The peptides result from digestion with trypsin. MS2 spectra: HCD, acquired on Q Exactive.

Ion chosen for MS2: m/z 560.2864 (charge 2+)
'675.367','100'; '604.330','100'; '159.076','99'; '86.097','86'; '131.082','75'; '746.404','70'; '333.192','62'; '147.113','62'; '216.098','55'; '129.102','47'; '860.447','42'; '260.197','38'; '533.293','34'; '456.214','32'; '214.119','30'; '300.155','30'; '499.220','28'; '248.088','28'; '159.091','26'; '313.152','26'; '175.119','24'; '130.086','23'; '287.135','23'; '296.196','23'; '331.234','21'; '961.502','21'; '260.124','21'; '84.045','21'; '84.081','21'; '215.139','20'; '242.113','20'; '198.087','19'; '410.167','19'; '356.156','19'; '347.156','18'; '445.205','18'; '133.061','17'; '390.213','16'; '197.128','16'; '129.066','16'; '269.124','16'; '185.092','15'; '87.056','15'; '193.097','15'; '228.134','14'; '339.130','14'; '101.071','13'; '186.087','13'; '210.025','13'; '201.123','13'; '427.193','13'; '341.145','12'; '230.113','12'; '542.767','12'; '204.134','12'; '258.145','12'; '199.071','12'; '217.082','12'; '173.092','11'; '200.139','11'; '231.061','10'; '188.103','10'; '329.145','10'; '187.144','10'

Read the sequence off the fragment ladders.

Neutral mass 1118.558 Da (precursor m/z 560.2864, 2+).

Series: y; read from: C-terminus; start: water plus a proton (19.018):
y1 147.113: +128.095 = K
y2 260.197: +113.084 = L/I
y3 331.234: +71.037 = A
y5 533.293: +202.059 = a gap, perhaps A + M, or D + S
y6 604.330: +71.037 = A
y7 675.367: +71.037 = A
y8 746.404: +71.037 = A
y9 860.447: +114.043 = N
y10 961.502: +101.055 = T
Remainder from the last y ion to MH+: 158.06 = a gap, perhaps A + S, or G + T

b ladder as read from the N-terminus, with a proton (1.007) as the base:
b2 159.076: +158.069 = a gap, perhaps A + S, or G + T
b3 260.124: +101.048 = T
b5 445.205: +185.081 = a gap, perhaps A + N, or G + Q

What the steps support is {158.069}TNAAA{202.059}ALK; they leave the rest open. I and L are not distinguished.

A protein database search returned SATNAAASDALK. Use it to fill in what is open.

158.069 = SA (calculated 158.069)
202.059 = SD (calculated 202.059)
Total: 1118.557 Da calculated, 1118.558 Da from the precursor.

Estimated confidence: 0.99
Ion assignments: 675.367 -> y7, 604.330 -> y6, 159.076 -> b2, 86.097 -> imm. L/I, 131.082 -> a2, 746.404 -> y8, 147.113 -> y1, 216.098 -> internal-TN, 129.102 -> y1-H2O, 860.447 -> y9, 260.197 -> y2, 533.293 -> y5, 214.119 -> internal-AAA, 300.155 -> internal-DAL, 499.220 -> b6-NH3, 130.086 -> y1-NH3, 287.135 -> internal-ATN, 331.234 -> y3, 961.502 -> y10, 260.124 -> b3, 84.081 -> imm. K-NH3, 242.113 -> b3-H2O, 198.087 -> internal-TN-H2O, 356.156 -> b4-H2O, 445.205 -> b5, 269.124 -> internal-ATN-H2O, 87.056 -> imm. N, 186.087 -> internal-NA, 427.193 -> b5-H2O, 230.113 -> internal-AAS, 173.092 -> internal-AT, 188.103 -> internal-TN-CO